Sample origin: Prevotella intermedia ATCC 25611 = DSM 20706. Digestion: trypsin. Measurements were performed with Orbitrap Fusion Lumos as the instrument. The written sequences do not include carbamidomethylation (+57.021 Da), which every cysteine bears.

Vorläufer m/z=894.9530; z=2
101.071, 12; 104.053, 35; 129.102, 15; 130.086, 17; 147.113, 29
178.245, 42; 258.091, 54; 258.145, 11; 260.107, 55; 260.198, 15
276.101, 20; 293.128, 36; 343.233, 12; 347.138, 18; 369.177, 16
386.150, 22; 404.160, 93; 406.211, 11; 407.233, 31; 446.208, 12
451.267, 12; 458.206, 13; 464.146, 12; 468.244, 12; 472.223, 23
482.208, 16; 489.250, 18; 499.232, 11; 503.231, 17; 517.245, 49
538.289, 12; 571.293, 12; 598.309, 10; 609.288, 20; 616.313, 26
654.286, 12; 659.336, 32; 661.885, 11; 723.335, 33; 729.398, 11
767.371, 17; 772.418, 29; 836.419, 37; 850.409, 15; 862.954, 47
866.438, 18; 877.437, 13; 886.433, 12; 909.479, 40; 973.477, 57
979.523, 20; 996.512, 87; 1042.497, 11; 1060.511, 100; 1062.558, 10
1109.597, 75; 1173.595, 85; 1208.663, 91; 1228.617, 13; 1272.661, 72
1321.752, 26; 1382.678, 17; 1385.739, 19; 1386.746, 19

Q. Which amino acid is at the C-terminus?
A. K = lysine.

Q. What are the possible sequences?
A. GSMQIVLSHLNSDM(ox)IK
ID confidence: secure

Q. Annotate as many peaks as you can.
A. [(101.071, "imm(Q)"), (104.053, "imm(M)"), (129.102, "y_1-18"), (130.086, "y_1-17"), (147.113, "y_1"), (258.091, "b_3-18"), (260.107, "MQ internal"), (260.198, "y_2"), (276.101, "b_3"), (343.233, "y_3-64"), (347.138, "SMQ internal"), (386.150, "b_4-18"), (404.160, "b_4"), (407.233, "y_3"), (451.267, "LSHL internal"), (464.146, "NSDM(ox) internal"), (468.244, "b_9-18^2+"), (489.250, "a_5"), (499.232, "b_5-18"), (517.245, "b_5"), (609.288, "y_5"), (616.313, "b_6"), (659.336, "y_6-64"), (723.335, "y_6"), (729.398, "b_7"), (772.418, "y_7-64"), (836.419, "y_7"), (862.954, "prec-64^2+"), (866.438, "y_15^2+"), (886.433, "prec-17^2+"), (909.479, "y_8-64"), (973.477, "y_8"), (996.512, "y_9-64"), (1042.497, "y_9-18"), (1060.511, "y_9"), (1109.597, "y_10-64"), (1173.595, "y_10"), (1208.663, "y_11-64"), (1272.661, "y_11"), (1321.752, "y_12-64"), (1382.678, "b_13"), (1385.739, "y_12"), (1386.746, "y_12 iso1")]

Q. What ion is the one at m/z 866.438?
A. The signal at m/z 866.438 corresponds to y_15^2+, namely the last 15 residues (SMQIVLSHLNSDMIK), charge 2+.

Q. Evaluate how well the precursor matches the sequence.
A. Expected m/z 894.9528; deviation +0.3 ppm.